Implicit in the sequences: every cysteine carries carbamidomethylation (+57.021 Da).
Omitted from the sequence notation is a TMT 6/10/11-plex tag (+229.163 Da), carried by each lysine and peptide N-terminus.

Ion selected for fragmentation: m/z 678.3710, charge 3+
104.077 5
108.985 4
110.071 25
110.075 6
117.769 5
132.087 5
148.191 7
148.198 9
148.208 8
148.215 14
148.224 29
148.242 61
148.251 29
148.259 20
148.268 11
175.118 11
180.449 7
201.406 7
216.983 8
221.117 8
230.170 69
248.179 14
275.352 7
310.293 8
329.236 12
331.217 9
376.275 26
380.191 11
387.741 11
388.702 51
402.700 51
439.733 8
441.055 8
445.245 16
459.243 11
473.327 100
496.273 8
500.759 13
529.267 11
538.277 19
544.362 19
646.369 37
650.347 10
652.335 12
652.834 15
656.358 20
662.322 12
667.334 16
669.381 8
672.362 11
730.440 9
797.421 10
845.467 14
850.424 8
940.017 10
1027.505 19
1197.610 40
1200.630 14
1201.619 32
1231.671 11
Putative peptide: EHNGHITGIDWAPK
Confidence: 99%
Modifications: only the fixed ones | Theoretical neutral mass: 2032.0896 Da | Mass error: +0.8 ppm | Intensity explained: 41% | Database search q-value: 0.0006 | Measured neutral mass: 2032.091 Da | Order not fixed by the main ion series: E1-H2, N3-G4, T7-G8
Peak labels:
376.275 y1
473.327 y2
544.362 y3
730.440 y4
845.467 y5
496.273 b2
667.334 b4
402.700 b5²⁺
459.243 b6²⁺
538.277 b8²⁺
652.335 b10²⁺
500.759 b7-H2O²⁺
529.267 b8-H2O²⁺
331.217 a1
672.362 precursor-H2O³⁺
110.071 imm. H
230.170 cleaved tag
652.834 b10²⁺+i

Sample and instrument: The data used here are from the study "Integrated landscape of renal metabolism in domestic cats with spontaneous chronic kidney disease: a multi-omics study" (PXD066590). Taxon: Felis catus. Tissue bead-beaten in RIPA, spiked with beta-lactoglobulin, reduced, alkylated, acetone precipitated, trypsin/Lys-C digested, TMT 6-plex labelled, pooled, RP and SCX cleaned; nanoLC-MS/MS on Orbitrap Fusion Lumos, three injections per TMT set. The sample: material: kidney medulla. The protease here was trypsin. The spectra were recorded on Orbitrap Fusion Lumos.